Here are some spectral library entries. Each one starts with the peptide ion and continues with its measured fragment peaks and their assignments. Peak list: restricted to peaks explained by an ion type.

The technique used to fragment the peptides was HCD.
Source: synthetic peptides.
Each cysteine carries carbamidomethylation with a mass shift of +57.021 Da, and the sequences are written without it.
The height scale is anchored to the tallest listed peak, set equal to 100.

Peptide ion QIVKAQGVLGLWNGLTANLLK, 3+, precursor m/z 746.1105
129.102 (35) [y1-H2O]
147.113 (28) [y1]
159.092 (62) [imm. W]
214.155 (12) [a2]
242.151 (17) [b2]
284.198 (22) [int LGL]
487.326 (11) [y4]
488.802 (20) [b10-H2O++]
497.807 (29) [b10++]
540.354 (19) [b5]
554.350 (16) [b11++]
556.811 (17) [y10-NH3++]
557.313 (18) [y10-NH3++ isotope]
558.365 (21) [y5]
565.323 (22) [y10++]
638.879 (15) [b12-NH3++]
647.393 (19) [b12++]
659.414 (49) [y6]
695.904 (16) [b13-NH3++]
724.410 (15) [b14-NH3++]
732.922 (11) [b14++]
740.109 (17) [precursor-H2O+++]
740.449 (44) [precursor-NH3+++]
772.500 (22) [y7]
824.502 (21) [b8]
829.517 (85) [y8]
937.584 (12) [b9]
943.556 (100) [y9]
977.576 (15) [b10-NH3]
994.610 (29) [b10]
1090.674 (21) [b11-NH3]
1107.688 (42) [b11]
1112.619 (17) [y10-NH3]
1129.638 (68) [y10]
1299.750 (21) [y12]
Probability: 0.99

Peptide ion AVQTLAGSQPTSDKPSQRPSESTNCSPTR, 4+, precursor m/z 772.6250
101.071 (17) [imm. Q]
129.066 (4) [int AG]
143.118 (30) [a2]
171.113 (19) [b2]
175.119 (4) [y1]
185.091 (5) [int PS]
187.144 (7) [int TL-CO]
198.087 (5) [int SQ-H2O]
212.103 (12) [int QT-H2O]
215.139 (5) [int TL]
216.098 (9) [int SQ]
228.134 (4) [int VQ]
230.113 (10) [int QT]
268.166 (3) [int TLA-H2O]
286.176 (4) [int TLA]
299.171 (17) [b3]
344.157 (4) [int AGSQ]
356.194 (3) [y3-NH3]
382.208 (16) [b4-H2O]
400.219 (13) [b4]
401.168 (6) [int PTSD]
485.308 (3) [a5]
495.294 (15) [b5-H2O]
513.301 (5) [b5]
529.263 (5) [int PTSDK]
566.327 (3) [b6-H2O]
584.336 (3) [b6]
678.648 (3) [y18+++]
744.682 (54) [y20+++]
803.866 (4) [y14++]
816.380 (9) [y22+++]
835.388 (51) [y7]
852.392 (45) [y15++]
859.069 (73) [y24+++]
896.764 (19) [y25+++]
907.930 (4) [y16-NH3++]
916.440 (42) [y16++]
922.410 (3) [y8]
930.446 (19) [y26+++]
973.132 (4) [y27+++]
1017.469 (16) [y18++]
1067.984 (9) [y19++]
1107.524 (7) [y20-H2O++]
1108.002 (11) [y20-NH3++]
1116.524 (100) [y20++]
1172.044 (4) [y21-NH3++]
1180.553 (4) [y21++]
1235.529 (4) [y11]
1252.588 (6) [y23++]
1288.093 (6) [y24++]
1288.596 (10) [y24++ isotope]
Probability: 0.99

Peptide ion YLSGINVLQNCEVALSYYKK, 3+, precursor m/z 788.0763
129.102 (2) [y1-H2O]
136.076 (36) [imm. Y]
147.113 (2) [y1]
186.124 (1) [int NV-CO]
201.123 (1) [int LS]
214.119 (2) [int NV]
249.160 (71) [a2]
258.145 (3) [int LSG]
275.207 (3) [y2]
277.155 (26) [b2]
285.156 (1) [int GIN]
327.205 (2) [int INV]
364.187 (5) [b3]
372.188 (4) [int SGIN]
403.198 (2) [b4-H2O]
421.207 (5) [b4]
438.273 (3) [y3]
506.298 (5) [a5]
516.281 (1) [b5-H2O]
534.293 (4) [b5]
601.337 (3) [y4]
631.310 (2) [b6-NH3]
648.335 (2) [b6]
687.838 (5) [y11++]
688.363 (11) [y5]
729.392 (1) [b7-H2O]
730.376 (1) [b7-NH3]
742.864 (2) [y12-H2O++]
743.359 (4) [y12-NH3++]
747.407 (4) [b7]
751.865 (6) [y12++]
782.073 (7) [precursor-H2O+++]
801.450 (6) [y6]
808.414 (17) [y13++]
857.946 (7) [y14++]
860.492 (1) [b8]
872.487 (11) [y7]
906.456 (2) [y15-NH3++]
914.968 (29) [y15++]
991.508 (1) [y17-NH3++]
1000.022 (15) [y17++]
1034.528 (2) [y18-H2O++]
1035.025 (9) [y18-NH3++]
1043.537 (100) [y18++]
1100.076 (6) [y19++]
1100.591 (10) [y9]
1260.627 (4) [y10]
1374.672 (7) [y11]
1485.721 (2) [y12-NH3]
1502.726 (5) [y12]
1615.814 (5) [y13]
Probability: 0.99

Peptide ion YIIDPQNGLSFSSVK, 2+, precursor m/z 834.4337
129.102 (1) [y1-H2O]
136.075 (9) [imm. Y]
147.112 (3) [y1]
226.118 (4) [int PQ]
229.117 (3) [int ID]
246.180 (2) [y2]
249.159 (58) [a2]
277.154 (67) [b2]
333.212 (2) [y3]
340.160 (2) [int PQN]
341.144 (1) [int DPQ]
342.201 (3) [int IID]
390.237 (9) [b3]
420.244 (6) [y4]
505.264 (27) [b4]
533.781 (1) [y10++]
567.311 (4) [y5]
573.300 (2) [y11-H2O++]
573.791 (7) [y11-NH3++]
582.305 (87) [y11++]
602.317 (1) [b5]
630.817 (1) [y12-H2O++]
631.302 (3) [y12-NH3++]
639.818 (20) [y12++]
654.344 (10) [y6]
687.353 (1) [y13-H2O++]
687.844 (3) [y13-NH3++]
696.360 (18) [y13++]
730.375 (1) [b6]
752.901 (3) [y14++]
767.427 (3) [y7]
816.425 (1) [a7]
824.449 (11) [y8]
825.428 (3) [precursor-H2O++]
825.919 (8) [precursor-NH3++]
844.415 (3) [b7]
901.442 (1) [b8]
938.492 (11) [y9]
1014.520 (3) [b9]
1049.529 (2) [y10-NH3]
1066.545 (4) [y10]
1145.595 (2) [y11-H2O]
1146.578 (4) [y11-NH3]
1163.602 (100) [y11]
1248.622 (1) [b11]
1260.611 (1) [y12-H2O]
1261.600 (2) [y12-NH3]
1278.629 (53) [y12]
1335.650 (2) [b12]
1373.698 (1) [y13-H2O]
1374.694 (1) [y13-NH3]
1391.712 (36) [y13]
Probability: 0.99